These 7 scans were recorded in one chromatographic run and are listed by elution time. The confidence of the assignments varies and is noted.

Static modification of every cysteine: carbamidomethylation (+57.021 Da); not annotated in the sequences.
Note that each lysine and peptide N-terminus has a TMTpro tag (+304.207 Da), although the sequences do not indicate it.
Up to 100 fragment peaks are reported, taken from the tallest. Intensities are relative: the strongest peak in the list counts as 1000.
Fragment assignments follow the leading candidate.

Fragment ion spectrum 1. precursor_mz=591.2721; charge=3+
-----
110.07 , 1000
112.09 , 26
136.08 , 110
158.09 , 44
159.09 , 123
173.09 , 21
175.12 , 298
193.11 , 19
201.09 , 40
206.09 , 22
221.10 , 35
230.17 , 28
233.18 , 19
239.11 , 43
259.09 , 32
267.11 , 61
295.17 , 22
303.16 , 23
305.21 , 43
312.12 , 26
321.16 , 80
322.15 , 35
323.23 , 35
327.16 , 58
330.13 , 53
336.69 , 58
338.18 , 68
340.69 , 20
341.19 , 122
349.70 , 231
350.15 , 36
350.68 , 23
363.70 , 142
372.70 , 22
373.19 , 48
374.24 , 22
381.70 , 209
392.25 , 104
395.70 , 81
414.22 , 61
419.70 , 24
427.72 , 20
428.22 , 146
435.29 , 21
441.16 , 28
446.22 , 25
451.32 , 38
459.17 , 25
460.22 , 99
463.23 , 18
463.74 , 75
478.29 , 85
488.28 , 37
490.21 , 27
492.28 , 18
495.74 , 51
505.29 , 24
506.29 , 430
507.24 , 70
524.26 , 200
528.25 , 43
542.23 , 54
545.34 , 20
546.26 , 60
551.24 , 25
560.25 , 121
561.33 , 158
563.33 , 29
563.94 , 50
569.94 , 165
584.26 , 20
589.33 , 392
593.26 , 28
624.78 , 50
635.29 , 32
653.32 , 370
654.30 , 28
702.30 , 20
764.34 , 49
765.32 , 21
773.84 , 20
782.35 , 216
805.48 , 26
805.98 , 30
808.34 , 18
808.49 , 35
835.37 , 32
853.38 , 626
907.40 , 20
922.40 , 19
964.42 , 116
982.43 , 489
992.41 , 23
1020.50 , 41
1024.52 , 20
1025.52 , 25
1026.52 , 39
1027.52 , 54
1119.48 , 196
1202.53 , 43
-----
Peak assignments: 110.07 immonium H; 112.09 immonium R-NH3; 136.08 immonium Y; 158.09 y1-NH3; 159.09 immonium W; 173.09 internal EA-CO; 175.12 y1; 201.09 internal EA; 239.11 internal HE-CO; 259.09 internal EE; 267.11 internal HE; 305.21 cleaved tag; 312.12 internal EAE-H2O; 321.16 y2-NH3; 322.15 internal WY-CO; 330.13 internal EAE; 338.18 y2; 350.15 internal WY; 392.25 b1; 395.70 b4++; 459.17 internal EAEE; 460.22 b5++; 478.29 a2; 488.28 b2-H2O; 495.74 b6++; 506.29 b2; 507.24 y3-NH3; 524.26 y3; 569.94 precursor-CH4SO+++; 589.33 b3-CH4SO; 624.78 b8++; 635.29 y4-H2O; 764.34 y5-H2O; 765.32 y5-NH3; 782.35 y5; 835.37 y6-H2O; 853.38 y6; 964.42 y7-H2O; 982.43 y7
Matches:
1. SNM(ox)HEAEEWYR [confident]
Monoisotopic mass: 1770.7956 Da
Precursor neutral mass: 1770.794 Da

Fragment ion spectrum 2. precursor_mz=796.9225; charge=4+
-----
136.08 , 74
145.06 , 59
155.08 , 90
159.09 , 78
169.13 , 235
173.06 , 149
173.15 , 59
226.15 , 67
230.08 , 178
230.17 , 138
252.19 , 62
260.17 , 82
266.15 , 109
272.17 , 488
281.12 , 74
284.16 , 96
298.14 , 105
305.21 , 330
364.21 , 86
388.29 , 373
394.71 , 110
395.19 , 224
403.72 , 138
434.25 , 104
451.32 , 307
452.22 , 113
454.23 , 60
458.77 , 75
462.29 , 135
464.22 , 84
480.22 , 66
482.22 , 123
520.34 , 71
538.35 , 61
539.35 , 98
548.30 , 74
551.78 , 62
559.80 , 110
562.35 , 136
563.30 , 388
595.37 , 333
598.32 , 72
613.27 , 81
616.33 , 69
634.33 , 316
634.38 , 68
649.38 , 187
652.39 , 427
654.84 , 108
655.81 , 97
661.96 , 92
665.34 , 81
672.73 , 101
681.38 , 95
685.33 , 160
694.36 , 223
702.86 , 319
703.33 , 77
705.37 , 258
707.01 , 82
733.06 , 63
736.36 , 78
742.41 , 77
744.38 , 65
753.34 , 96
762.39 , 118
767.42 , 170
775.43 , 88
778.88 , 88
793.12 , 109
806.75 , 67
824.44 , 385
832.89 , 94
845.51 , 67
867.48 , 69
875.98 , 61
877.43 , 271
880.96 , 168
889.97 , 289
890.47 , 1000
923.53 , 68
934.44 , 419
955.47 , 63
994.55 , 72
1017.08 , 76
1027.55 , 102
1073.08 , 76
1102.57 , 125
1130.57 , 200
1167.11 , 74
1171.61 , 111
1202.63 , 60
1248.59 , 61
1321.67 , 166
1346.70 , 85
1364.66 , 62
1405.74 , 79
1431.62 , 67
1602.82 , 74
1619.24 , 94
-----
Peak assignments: 230.08 internal GDG; 266.15 internal PPA; 284.16 internal PVS; 298.14 internal PAE; 305.21 cleaved tag; 395.19 internal PPAE; 403.72 y6-H2O++; 434.25 b1; 451.32 y1; 482.22 internal PPAES; 520.34 y2-H2O; 538.35 y2; 539.35 y2 isotope; 563.30 b2; 595.37 y3; 616.33 b3-H2O; 634.33 b3; 634.38 y4-H2O; 649.38 internal SEK; 652.39 y4; 694.36 y12-NH3++; 702.86 y12++; 705.37 b4; 744.38 b5-H2O; 762.39 b5; 767.42 y5; 824.44 y6; 845.51 internal PVSEK; 877.43 b6; 880.96 b12-H2O++; 889.97 b12++; 890.47 b12++ isotope; 934.44 b7; 1102.57 a9; 1130.57 b9; 1171.61 b18-NH3++; 1202.63 y19-NH3++
Matches:
1. EEAAGDGPVSEKPPAESVGN(deam)GGSK with an M+2 precursor [probable]
Monoisotopic mass: 3181.6561 Da
Precursor neutral mass: 3183.661 Da (M+2 peak)

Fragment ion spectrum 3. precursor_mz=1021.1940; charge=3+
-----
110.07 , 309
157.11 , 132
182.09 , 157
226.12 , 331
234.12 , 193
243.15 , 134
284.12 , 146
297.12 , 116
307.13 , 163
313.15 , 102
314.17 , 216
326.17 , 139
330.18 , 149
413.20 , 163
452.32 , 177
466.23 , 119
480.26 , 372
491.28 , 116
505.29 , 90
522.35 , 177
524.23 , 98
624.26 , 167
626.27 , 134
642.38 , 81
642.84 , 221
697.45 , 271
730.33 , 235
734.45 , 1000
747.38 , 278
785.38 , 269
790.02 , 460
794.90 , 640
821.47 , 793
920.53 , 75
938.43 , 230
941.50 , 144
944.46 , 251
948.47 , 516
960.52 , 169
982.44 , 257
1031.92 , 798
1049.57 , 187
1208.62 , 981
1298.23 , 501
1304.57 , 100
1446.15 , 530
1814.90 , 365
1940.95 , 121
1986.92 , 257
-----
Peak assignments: 110.07 immonium H; 284.12 internal PDA; 313.15 internal SPQ; 326.17 internal PLD; 413.20 internal PLDS; 480.26 b6++; 522.35 y2; 642.38 b3; 642.84 b9++; 785.38 b12-H2O++; 821.47 y5; 920.53 y6; 941.50 b6-H2O; 1049.57 y7; 1940.95 b15
Matches:
1. SHISETPLDSESPQQAEVSPDAK with an M+1 precursor [probable]
Monoisotopic mass: 3059.5544 Da
Precursor neutral mass: 3060.560 Da (M+1 peak)

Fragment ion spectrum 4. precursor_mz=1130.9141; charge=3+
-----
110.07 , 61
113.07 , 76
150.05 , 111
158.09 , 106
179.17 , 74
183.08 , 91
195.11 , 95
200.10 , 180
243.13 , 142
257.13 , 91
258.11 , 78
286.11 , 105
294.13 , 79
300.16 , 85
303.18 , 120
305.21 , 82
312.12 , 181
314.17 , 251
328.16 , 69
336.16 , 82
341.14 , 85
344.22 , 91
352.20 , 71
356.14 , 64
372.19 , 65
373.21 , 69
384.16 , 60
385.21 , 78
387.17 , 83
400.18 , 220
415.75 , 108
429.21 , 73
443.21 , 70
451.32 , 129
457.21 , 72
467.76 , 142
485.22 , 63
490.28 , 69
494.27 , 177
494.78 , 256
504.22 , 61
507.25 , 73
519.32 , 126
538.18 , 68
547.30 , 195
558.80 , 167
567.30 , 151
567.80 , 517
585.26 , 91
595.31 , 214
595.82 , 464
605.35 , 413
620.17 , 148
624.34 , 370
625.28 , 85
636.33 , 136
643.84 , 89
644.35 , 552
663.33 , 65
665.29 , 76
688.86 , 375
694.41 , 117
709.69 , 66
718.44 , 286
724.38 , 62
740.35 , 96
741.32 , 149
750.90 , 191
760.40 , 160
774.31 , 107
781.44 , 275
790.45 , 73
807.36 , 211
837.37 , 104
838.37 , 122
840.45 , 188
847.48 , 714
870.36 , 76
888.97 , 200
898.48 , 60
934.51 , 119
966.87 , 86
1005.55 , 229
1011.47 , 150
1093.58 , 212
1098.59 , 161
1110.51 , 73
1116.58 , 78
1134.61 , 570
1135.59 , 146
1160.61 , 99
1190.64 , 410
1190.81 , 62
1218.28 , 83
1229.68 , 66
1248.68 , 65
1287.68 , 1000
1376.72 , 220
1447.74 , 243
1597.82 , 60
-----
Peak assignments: 200.10 internal AGA; 257.13 internal GAQ; 305.21 cleaved tag; 314.17 internal AEL; 328.16 internal AGAQ; 385.21 internal LEAA; 400.18 internal EAAQ; 443.21 internal AELE; 451.32 y1; 507.25 internal PPPSQ; 547.30 y7++; 595.82 y8++; 605.35 b3; 644.35 y9++; 694.41 y3; 718.44 b4; 781.44 y4; 847.48 b5; 934.51 b6; 1005.55 b7; 1093.58 y7; 1116.58 b8-H2O; 1134.61 b8; 1190.64 y8; 1229.68 b9-H2O; 1287.68 y9; 1376.72 b10; 1447.74 b11; 1597.82 y13-NH3
Matches:
1. QATLESAELEAAQEAGAQPPPSQSQDK with an M+1 precursor [confident]
Monoisotopic mass: 3388.7244 Da
Precursor neutral mass: 3389.720 Da (M+1 peak)

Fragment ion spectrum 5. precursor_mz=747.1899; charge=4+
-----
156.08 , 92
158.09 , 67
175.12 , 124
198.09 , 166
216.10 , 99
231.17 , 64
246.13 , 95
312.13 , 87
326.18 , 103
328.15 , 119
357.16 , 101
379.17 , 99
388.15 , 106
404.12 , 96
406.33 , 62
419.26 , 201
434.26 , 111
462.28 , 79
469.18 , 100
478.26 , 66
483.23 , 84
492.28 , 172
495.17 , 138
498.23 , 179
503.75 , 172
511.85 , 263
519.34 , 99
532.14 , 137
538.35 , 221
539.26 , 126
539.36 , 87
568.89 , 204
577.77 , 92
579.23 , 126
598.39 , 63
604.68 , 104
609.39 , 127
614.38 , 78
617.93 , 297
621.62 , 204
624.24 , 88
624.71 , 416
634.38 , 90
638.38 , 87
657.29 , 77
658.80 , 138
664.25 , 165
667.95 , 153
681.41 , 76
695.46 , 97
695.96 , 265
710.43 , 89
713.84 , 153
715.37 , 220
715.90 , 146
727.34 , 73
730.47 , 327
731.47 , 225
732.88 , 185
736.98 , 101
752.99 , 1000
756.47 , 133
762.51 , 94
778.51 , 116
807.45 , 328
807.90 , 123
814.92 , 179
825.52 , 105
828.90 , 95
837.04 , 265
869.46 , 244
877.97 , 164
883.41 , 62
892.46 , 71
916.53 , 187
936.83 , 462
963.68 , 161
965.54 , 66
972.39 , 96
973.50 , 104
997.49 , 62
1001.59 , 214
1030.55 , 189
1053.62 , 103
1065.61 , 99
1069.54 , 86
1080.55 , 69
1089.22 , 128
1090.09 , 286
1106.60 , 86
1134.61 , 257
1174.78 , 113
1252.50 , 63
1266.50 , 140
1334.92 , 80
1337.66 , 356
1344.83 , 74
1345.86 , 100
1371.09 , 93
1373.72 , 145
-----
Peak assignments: 492.28 y6++; 498.23 internal PANTN; 511.85 b4++; 538.35 y2; 609.39 y3; 617.93 b6++; 695.96 b8++; 710.43 y4; 752.99 b9++; 837.04 b11++; 965.54 y6-H2O; 973.50 y16-NH3++; 1001.59 b14++; 1080.55 y7-NH3
Matches:
1. SVKVIVVGNPANTNCLTASK with an M+1 precursor [probable]
Monoisotopic mass: 2983.7310 Da
Precursor neutral mass: 2984.730 Da (M+1 peak)

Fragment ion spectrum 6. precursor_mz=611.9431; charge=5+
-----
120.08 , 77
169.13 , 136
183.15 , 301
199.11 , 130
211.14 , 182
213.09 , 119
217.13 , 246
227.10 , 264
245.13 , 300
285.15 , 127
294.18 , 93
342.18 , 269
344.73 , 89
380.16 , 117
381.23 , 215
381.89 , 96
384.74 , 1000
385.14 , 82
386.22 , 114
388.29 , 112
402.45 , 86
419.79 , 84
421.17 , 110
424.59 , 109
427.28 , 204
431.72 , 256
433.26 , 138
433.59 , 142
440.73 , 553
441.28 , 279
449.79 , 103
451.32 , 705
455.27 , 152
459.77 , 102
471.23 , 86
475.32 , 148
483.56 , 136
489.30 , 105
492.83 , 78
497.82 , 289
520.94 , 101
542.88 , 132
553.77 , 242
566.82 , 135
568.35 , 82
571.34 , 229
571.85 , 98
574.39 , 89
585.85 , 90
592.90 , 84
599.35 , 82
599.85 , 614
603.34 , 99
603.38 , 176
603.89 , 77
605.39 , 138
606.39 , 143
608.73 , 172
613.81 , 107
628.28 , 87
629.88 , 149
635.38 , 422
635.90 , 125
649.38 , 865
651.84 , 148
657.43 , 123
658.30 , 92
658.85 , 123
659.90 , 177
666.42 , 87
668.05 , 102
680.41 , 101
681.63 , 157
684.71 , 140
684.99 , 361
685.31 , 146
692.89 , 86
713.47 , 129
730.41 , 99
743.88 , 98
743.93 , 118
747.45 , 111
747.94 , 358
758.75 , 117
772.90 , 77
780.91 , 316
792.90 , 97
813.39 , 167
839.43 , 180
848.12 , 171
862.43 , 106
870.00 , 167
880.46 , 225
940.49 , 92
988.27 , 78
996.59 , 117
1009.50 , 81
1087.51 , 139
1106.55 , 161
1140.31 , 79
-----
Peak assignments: 120.08 immonium F; 294.18 internal PVP; 342.18 internal PFP; 384.74 b5++; 431.72 y5-H2O++; 440.73 y5++; 441.28 b6++; 451.32 y1; 455.27 internal PFPI; 475.32 b2; 497.82 b7++; 553.77 y7++; 571.34 b8++; 574.39 b3; 599.85 b9++; 649.38 b10++; 658.85 y9++; 747.45 b12++; 780.91 y11++; 862.43 y5-H2O; 880.46 y5; 1009.50 y6; 1106.55 y7
Matches:
1. AVVHGILM(ox)GVPVPFPIPEPDGCK with an M+2 precursor [confident]
Monoisotopic mass: 3052.6739 Da
Precursor neutral mass: 3054.679 Da (M+2 peak)

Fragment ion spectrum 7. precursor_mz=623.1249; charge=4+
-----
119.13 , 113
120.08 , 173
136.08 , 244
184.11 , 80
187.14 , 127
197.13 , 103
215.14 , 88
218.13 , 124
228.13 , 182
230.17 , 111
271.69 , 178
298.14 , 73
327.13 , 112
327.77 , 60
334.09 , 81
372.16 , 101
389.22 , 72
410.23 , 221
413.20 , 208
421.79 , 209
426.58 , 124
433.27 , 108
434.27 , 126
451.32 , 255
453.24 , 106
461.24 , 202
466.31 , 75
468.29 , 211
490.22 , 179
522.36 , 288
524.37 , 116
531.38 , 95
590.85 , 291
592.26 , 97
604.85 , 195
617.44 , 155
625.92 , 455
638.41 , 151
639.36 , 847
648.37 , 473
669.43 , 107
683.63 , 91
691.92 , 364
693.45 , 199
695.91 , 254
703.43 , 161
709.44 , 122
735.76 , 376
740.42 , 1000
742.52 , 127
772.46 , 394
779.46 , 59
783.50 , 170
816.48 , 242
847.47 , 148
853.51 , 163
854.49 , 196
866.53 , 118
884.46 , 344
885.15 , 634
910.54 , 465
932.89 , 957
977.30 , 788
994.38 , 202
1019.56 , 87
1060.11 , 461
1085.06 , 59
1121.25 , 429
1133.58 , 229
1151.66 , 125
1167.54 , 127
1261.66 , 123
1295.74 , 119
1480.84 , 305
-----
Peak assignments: 120.08 immonium F; 413.20 internal PLSD; 433.27 b1; 451.32 y1; 522.36 y2; 604.85 b8++; 639.36 b9-H2O++; 648.37 b9++; 669.43 y3; 695.91 b10-H2O++; 740.42 b11++; 910.54 b14++; 1295.74 b9
Matches:
1. QHLPLSDLSLAVQLFAK with an M+1 precursor [likely]
Precursor neutral mass: 2488.470 Da (M+1 peak)

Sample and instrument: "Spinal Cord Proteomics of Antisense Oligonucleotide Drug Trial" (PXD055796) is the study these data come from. The sample material stems from Homo sapiens. Experimental condition: run type: fraction series; material: spinal cord tissue; extract: high-pH reversed-phase peptide fraction; fraction: 43. The proteins were cleaved with trypsin. Spectra were recorded on Orbitrap Astral using HCD fragmentation.